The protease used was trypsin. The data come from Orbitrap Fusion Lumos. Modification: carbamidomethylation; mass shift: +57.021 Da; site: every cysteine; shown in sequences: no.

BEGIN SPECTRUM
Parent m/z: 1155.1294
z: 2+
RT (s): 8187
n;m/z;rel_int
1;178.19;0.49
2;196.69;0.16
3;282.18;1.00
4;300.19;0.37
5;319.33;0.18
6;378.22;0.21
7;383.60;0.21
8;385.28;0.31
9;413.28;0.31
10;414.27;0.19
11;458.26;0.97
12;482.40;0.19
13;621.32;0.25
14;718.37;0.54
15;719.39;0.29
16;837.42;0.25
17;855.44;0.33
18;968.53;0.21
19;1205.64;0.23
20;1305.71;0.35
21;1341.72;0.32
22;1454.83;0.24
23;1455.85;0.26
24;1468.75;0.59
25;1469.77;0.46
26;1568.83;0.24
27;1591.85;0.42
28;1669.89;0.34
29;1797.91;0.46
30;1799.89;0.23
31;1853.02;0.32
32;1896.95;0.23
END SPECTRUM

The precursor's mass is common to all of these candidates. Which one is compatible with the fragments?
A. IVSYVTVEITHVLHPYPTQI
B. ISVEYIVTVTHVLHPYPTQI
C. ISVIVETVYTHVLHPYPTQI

C, namely ISVIVETVYTHVLHPYPTQI. b and y ions matched: 10 for A, 10 for B and 13 for C.

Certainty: 0.99
Ions assigned: b3-H2O (282.18) | y4 (458.26) | y12 (1468.75) | y6 (718.37) | y15 (1797.91) | b14 (1591.85) | b3 (300.19) | y11 (1305.71) | y7 (855.44) | b12 (1341.72) | b4 (413.28) | a4 (385.28) | y7-H2O (837.42) | y5 (621.32) | b13 (1454.83) | y8 (968.53)